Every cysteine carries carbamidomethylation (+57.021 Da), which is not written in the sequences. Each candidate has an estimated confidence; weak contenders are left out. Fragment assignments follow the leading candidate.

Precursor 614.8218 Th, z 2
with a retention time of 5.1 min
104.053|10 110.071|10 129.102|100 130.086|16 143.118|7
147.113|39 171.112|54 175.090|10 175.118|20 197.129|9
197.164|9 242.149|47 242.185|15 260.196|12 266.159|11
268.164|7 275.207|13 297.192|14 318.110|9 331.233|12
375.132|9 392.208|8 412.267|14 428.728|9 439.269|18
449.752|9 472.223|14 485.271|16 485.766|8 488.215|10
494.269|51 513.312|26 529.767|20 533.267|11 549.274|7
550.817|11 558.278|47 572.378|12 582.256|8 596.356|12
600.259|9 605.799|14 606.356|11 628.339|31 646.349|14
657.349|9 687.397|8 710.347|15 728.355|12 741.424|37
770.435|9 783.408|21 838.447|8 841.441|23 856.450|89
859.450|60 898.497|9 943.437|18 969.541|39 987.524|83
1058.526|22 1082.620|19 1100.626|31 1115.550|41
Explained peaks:
m/z 129.102: y1-H2O+
m/z 856.450: y7+
m/z 171.112: b2+
m/z 242.149: b3+
m/z 558.278: y10++
m/z 1115.550: y10+
m/z 147.113: y1+
m/z 741.424: y6+
m/z 628.339: y5+
m/z 513.312: y4+
m/z 1058.526: y9+
m/z 529.767: y9++
m/z 130.086: y1-NH3+
m/z 412.267: y3+
m/z 275.207: y2+
m/z 266.159: internal-HK
m/z 110.071: immonium H
m/z 104.053: immonium M
m/z 488.215: b5+
m/z 428.728: y7++
m/z 318.110: internal-AMD
m/z 375.132: internal-GAMD
m/z 838.447: y7-H2O+
m/z 143.118: a2+
m/z 549.274: y10-H2O++
Top candidate: LGAMDIDTHKK (very strong)
Monoisotopic mass: 1227.6282 Da; Backbone bonds with an ion: 10 of 10; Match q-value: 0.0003; Observed mass: 1227.629 Da

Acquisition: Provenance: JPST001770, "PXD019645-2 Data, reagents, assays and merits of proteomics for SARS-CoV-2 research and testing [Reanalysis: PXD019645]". Enzyme used for proteolysis: trypsin. Which instrument? Orbitrap Fusion Lumos.